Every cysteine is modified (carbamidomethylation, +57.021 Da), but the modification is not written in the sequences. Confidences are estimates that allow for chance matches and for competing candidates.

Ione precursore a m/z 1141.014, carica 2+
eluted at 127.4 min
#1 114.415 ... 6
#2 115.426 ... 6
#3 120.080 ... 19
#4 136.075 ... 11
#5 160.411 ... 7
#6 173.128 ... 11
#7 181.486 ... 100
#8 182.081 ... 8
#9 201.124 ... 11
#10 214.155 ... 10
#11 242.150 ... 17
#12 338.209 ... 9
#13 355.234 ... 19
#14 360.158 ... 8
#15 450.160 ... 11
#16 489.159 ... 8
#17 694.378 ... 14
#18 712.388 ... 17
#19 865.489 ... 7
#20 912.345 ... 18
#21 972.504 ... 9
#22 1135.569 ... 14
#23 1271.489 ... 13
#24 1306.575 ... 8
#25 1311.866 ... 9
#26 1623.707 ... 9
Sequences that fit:
  QLIIEDPYYGNDSDFETVY [0.90]
Modifications: none
Elemental formula: C104H145N21O37
Theoretical neutral mass: 2280.0110 Da
Explained intensity: 50%
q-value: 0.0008
From protein: Low molecular weight phosphotyrosine protein phosphatase (ACP1, P24666)
Specificity: one end was not made by the enzyme
Assignments:
#1 114.415 ... 6 ?
#2 115.426 ... 6 ?
#3 120.080 ... 19 Imm-F
#4 136.075 ... 11 Imm-Y
#5 160.411 ... 7 ?
#6 173.128 ... 11 internal-TV-CO
#7 181.486 ... 100 ?
#8 182.081 ... 8 y1
#9 201.124 ... 11 internal-TV
#10 214.155 ... 10 a2
#11 242.150 ... 17 b2
#12 338.209 ... 9 b3-NH3
#13 355.234 ... 19 b3
#14 360.158 ... 8 ?
#15 450.160 ... 11 internal-YGND
#16 489.159 ... 8 ?
#17 694.378 ... 14 b6-H2O
#18 712.388 ... 17 b6
#19 865.489 ... 7 ?
#20 912.345 ... 18 ?
#21 972.504 ... 9 b8
#22 1135.569 ... 14 b9
#23 1271.489 ... 13 ?
#24 1306.575 ... 8 ?
#25 1311.866 ... 9 ?
#26 1623.707 ... 9 b14

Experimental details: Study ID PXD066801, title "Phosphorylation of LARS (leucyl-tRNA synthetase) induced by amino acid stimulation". The sample was taken from Homo sapiens. The study asks which post-translational modifications leucyl-tRNA synthetase (LARS) acquires when cells are stimulated with amino acids, linked to its lysosomal, mTORC1-activating role. FLAG-tagged LARS expressed in HEK293T cells was affinity-purified after 24 h amino acid starvation or after 1 h amino acid restimulation, and the LARS gel band was analysed for phosphorylation. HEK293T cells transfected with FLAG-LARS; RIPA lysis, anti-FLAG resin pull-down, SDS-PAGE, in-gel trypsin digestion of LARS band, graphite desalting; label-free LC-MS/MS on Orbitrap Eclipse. The sample: strain: HEK293T; material: cells; genotype: overexpression of FLAG-tagged LARS; extract: anti-FLAG affinity purification, in-gel digest of LARS band. Cleaved with trypsin. Instrument | Orbitrap Eclipse.